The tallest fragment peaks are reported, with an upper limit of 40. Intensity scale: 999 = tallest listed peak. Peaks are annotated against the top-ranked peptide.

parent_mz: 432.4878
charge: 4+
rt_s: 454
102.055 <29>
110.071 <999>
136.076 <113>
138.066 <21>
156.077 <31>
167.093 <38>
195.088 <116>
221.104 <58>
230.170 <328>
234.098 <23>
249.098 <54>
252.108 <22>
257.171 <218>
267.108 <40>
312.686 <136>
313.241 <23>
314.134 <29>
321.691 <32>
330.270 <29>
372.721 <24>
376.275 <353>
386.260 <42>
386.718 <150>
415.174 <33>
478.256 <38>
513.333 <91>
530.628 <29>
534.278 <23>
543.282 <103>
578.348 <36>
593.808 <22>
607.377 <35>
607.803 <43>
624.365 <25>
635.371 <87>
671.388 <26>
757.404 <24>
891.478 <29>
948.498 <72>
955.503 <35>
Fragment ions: [(376.275, "y1 +K[TMT6plex]"), (513.333, "y2 +H"), (257.171, "y2^2"), (321.691, "y3^2 +E"), (757.404, "y4 +D"), (955.503, "y6 +PT"), (478.256, "y6^2"), (530.628, "y10^3"), (195.088, "b2 +HG"), (252.108, "b3 +G"), (415.174, "b4 +Y"), (386.718, "b5^2 +K[TMT6plex]"), (543.282, "b8^2 +PTD"), (607.803, "b9^2 +E"), (624.365, "y3-H2O"), (312.686, "y3-H2O^2"), (234.098, "b3-H2O"), (534.278, "b8-H2O^2"), (167.093, "a2"), (249.098, "int. EH-H2O"), (267.108, "int. EH"), (314.134, "int. PTD"), (578.348, "int. GYK[TMT6plex]"), (635.371, "int. GGYK[TMT6plex]"), (671.388, "int. K[TMT6plex]PTD"), (102.055, "Imm-E"), (110.071, "Imm-H"), (136.076, "Imm-Y"), (230.170, "cleaved tag")]
Putative peptide: HGGYK[TMT6plex]PTDEHK[TMT6plex]
Conf.: 99%
Chemical formula: C71[13C]8H121N19[15N]2O22
Calculated mass: 1725.9204 Da
Error: +1.0 ppm
Intensity explained: 89%
From protein: Creatine kinase B-type (CKB, P05122)
Species: Gallus gallus
Neutral mass: 1725.922 Da

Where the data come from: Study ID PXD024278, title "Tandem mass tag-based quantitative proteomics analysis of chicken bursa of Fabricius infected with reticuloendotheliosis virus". Species of origin: Gallus gallus. Proteins were proteolysed with trypsin. Fragmentation was carried out by HCD, with Q Exactive Plus as the instrument.